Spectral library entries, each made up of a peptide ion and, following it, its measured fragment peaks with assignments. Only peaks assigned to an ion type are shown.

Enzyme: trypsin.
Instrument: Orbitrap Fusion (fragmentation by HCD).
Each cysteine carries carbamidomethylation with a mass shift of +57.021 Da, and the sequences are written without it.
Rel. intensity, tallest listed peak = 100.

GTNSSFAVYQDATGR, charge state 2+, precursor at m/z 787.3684
peak 136.075 25 immonium Y,
peak 141.065 13 b2-H2O,
peak 159.075 15 b2,
peak 175.117 51 y1,
peak 232.138 14 y2,
peak 255.107 13 b3-H2O,
peak 273.117 13 b3,
peak 315.128 13 internal QDA,
peak 333.186 13 y3,
peak 342.138 11 b4-H2O,
peak 360.149 15 b4,
peak 404.222 37 y4,
peak 429.170 7 b5-H2O,
peak 519.249 16 y5,
peak 647.306 28 y6,
peak 793.342 8 y7-NH3,
peak 810.369 100 y7,
peak 909.436 65 y8,
peak 980.473 95 y9,
peak 1127.542 42 y10,
peak 1214.572 30 y11,
peak 1301.608 13 y12
Est. probability: 0.99

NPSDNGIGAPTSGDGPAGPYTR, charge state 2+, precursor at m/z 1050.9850
peak 175.119 13 y1,
peak 184.107 3 a2,
peak 195.076 6 b2-NH3,
peak 212.103 11 b2,
peak 259.140 2 y2-NH3,
peak 276.167 4 y2,
peak 282.108 4 b3-NH3,
peak 299.135 3 b3,
peak 300.119 5 internal PSD,
peak 374.132 3 internal SDNG,
peak 396.148 3 b4-H2O,
peak 414.162 12 b4,
peak 471.180 4 internal PSDNG,
peak 510.192 3 b5-H2O,
peak 511.176 5 b5-NH3,
peak 528.205 4 b5,
peak 536.283 10 y4,
peak 568.200 21 b6-NH3,
peak 584.266 7 internal PSDNGI,
peak 585.225 11 b6,
peak 593.304 15 y5,
peak 638.304 3 y13++,
peak 670.315 8 a7,
peak 681.284 11 b7-NH3,
peak 698.313 9 b7,
peak 738.310 5 b8-NH3,
peak 755.333 6 b8,
peak 761.395 7 y7,
peak 808.357 4 b9-H2O,
peak 809.343 11 b9-NH3,
peak 818.416 53 y8,
peak 826.367 10 b9,
peak 985.442 4 y21-NH3++,
peak 990.463 8 y10,
peak 1042.469 7 precursor-NH3++,
peak 1077.497 9 y11,
peak 1257.580 7 y13-H2O,
peak 1275.596 100 y13,
peak 1346.634 13 y14,
peak 1403.654 68 y15,
peak 1516.749 6 y16,
peak 1573.753 11 y17,
peak 1687.797 6 y18,
peak 1802.833 4 y19
Est. probability: 0.99

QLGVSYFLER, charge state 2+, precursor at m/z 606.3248
peak 120.081 19 immonium F,
peak 136.076 19 immonium Y,
peak 143.118 7 internal LG-CO,
peak 171.113 5 internal LG,
peak 175.119 21 y1,
peak 187.108 4 internal VS,
peak 214.155 45 a2,
peak 215.139 10 internal LE-CO,
peak 223.108 5 internal SY-CO,
peak 224.139 18 b2-H2O,
peak 225.123 13 b2-NH3,
peak 226.119 4 internal GVS-H2O,
peak 233.165 4 internal FL-CO,
peak 242.150 44 b2,
peak 243.134 5 internal LE,
peak 244.129 5 internal GVS,
peak 251.102 3 internal SY,
peak 261.159 4 internal FL,
peak 270.181 10 internal LGV,
peak 281.161 7 b3-H2O,
peak 282.145 6 b3-NH3,
peak 299.172 10 b3,
peak 304.162 8 y2,
peak 380.229 6 b4-H2O,
peak 381.214 11 b4-NH3,
peak 417.246 11 y3,
peak 468.246 8 b5-NH3,
peak 564.314 23 y4,
peak 597.319 67 precursor-H2O++,
peak 727.377 31 y5,
peak 814.409 100 y6,
peak 913.476 10 y7,
peak 970.498 94 y8,
peak 1019.527 4 b9-H2O,
peak 1083.576 7 y9
Est. probability: 0.99